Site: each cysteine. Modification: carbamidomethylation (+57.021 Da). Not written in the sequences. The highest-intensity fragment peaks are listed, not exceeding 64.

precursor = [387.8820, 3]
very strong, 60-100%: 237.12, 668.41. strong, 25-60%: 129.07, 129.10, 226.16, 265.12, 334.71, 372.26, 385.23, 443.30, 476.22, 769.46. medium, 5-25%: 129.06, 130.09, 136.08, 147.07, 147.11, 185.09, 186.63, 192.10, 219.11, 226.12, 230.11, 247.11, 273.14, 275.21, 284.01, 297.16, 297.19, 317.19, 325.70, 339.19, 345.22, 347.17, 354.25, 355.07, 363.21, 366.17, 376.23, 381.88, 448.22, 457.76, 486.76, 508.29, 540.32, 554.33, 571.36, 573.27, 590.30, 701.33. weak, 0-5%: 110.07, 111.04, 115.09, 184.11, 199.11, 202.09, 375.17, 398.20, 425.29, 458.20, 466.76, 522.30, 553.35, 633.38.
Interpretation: GATYTPQAPKK
ID confidence: 99%
Precursor mass error: +4.5 ppm
Intensity explained: 81%
Bonds covered: 9 of 10
Organism: Homo sapiens
Residues whose order the peaks leave open: G1-A2
Peak identities: 129.07 (b2); 129.10 (y1-18); 130.09 (y1-17); 136.08 (Y immonium); 147.11 (y1); 186.63 (y3^2); 199.11 (int(TP)); 226.12 (int(PQ)); 226.16 (int(PK)); 230.11 (b3); 237.12 (int(TY-28)); 247.11 (int(TY-18)); 265.12 (int(TY)); 275.21 (y2); 297.16 (int(PQA)); 297.19 (int(APK)); 334.71 (y6^2); 354.25 (y3-18); 366.17 (int(TYT)); 372.26 (y3); 375.17 (b4-18); 376.23 (y7-18^2); 381.88 (precursor-18^3); 385.23 (y7^2); 398.20 (int(TPQA)); 425.29 (y4-18); 443.30 (y4); 457.76 (y8-18^2); 466.76 (y8^2); 476.22 (b5-18); 508.29 (y9-18^2); 522.30 (int(PQAPK)); 554.33 (y5-17); 571.36 (y5); 573.27 (b6-18); 668.41 (y6); 701.33 (b7-18); 769.46 (y7)

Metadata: This one is from Homo sapiens. Enzyme used for proteolysis: trypsin. Dissociation method: HCD.